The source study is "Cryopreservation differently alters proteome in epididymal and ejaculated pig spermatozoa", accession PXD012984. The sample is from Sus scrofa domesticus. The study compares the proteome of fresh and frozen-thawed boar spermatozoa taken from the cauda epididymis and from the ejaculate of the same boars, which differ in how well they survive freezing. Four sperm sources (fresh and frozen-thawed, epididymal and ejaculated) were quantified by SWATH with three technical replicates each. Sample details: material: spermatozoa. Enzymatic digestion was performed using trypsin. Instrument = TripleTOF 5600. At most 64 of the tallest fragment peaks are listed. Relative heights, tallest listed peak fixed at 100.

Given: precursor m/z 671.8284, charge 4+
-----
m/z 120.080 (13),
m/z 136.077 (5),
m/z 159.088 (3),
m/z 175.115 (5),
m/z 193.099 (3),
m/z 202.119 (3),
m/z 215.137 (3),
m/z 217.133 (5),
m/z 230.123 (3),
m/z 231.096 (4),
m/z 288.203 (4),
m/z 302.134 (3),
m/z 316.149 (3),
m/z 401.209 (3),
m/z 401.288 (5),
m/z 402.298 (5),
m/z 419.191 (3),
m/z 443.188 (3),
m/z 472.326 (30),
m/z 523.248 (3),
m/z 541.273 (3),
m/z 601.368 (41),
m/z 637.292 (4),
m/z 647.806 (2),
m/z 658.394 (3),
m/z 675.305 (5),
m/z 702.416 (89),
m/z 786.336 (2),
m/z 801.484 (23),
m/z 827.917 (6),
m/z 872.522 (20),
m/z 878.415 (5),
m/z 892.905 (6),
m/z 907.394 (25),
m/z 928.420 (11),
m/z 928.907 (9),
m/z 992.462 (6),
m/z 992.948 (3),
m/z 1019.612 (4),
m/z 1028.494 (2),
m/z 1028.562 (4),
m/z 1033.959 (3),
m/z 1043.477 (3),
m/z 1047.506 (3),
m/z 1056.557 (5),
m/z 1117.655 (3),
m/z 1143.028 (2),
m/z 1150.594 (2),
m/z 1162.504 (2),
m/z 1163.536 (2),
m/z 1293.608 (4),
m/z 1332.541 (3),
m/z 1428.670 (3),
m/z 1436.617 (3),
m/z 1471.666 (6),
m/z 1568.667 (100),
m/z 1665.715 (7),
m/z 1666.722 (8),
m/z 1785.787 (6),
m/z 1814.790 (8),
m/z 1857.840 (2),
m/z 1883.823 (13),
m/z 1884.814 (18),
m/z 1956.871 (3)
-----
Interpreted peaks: 120.080 [immonium F]; 136.077 [immonium Y]; 193.099 [a(2)]; 231.096 [TE internal]; 288.203 [y(2)]; 302.134 [TEA internal]; 401.288 [y(3)]; 472.326 [y(4)]; 601.368 [y(5)]; 702.416 [y(6)]; 801.484 [y(7)]; 872.522 [y(8)]; 1033.959 [b(18)-NH3(2+)]; 1293.608 [b(11)]; 1436.617 [b(12)-NH3]; 1568.667 [b(13)]; 1665.715 [b(14)]; 1666.722 [b(14)+i]; 1883.823 [b(16)]; 1884.814 [b(16)+i]
Peptide call: GYFEDRRPSANC[Carbamidomethyl]DPFAVTEALIR (confidence 0.90)
Modifications: carbamidomethylation on C12 | Calculated monoisotopic mass: 2683.2813 Da | Error: +1.2 ppm | Share of listed intensity explained: 67% | Backbone bonds with an ion: 10 of 22 | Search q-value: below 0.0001